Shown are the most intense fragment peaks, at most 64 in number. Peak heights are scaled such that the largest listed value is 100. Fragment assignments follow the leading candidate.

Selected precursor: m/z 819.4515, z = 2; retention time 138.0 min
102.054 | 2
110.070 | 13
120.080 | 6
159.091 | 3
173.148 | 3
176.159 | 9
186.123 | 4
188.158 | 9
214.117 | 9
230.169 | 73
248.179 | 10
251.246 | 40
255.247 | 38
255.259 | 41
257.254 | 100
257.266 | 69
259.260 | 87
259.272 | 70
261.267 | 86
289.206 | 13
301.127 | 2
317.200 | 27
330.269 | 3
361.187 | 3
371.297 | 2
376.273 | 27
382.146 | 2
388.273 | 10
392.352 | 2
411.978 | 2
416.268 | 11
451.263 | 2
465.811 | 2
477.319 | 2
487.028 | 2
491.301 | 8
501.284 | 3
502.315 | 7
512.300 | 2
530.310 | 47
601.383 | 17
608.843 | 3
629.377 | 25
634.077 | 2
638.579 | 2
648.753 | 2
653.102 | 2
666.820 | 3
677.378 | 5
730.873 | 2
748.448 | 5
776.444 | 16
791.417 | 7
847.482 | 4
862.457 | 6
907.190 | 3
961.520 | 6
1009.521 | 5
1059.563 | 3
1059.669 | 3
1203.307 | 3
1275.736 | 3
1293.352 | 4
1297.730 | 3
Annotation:
376.273,y1
491.301,y2
677.378,y3
791.417,y4
862.457,y5
1009.521,y6
317.200,b1
416.268,b2
530.310,b3
629.377,b4
776.444,b5
847.482,b6
961.520,b7
512.300,b3-H2O
289.206,a1
388.273,a2
502.315,a3
601.383,a4
748.448,a5
361.187,internal NVF
120.080,imm(F)
159.091,imm(W)
230.169,intact tag
Rank 1: (tmt)-SVNVFANWDK(tmt)
P(correct): 99%
Molecular formula: C70[13C]8H118N16[15N]2O20
Explained intensity: 34%
Backbone bonds with an ion: 9 of 9
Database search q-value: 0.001
Protein's organism: Mytilus galloprovincialis
Specificity: one end was not made by the enzyme
Residues whose order the peaks leave open: none

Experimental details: The sample comes from Mytilus galloprovincialis. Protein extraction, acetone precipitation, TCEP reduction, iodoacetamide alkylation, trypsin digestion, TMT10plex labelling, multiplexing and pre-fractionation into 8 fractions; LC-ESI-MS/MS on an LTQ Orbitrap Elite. Proteins were subjected to digestion with trypsin. The data come from LTQ Orbitrap Elite.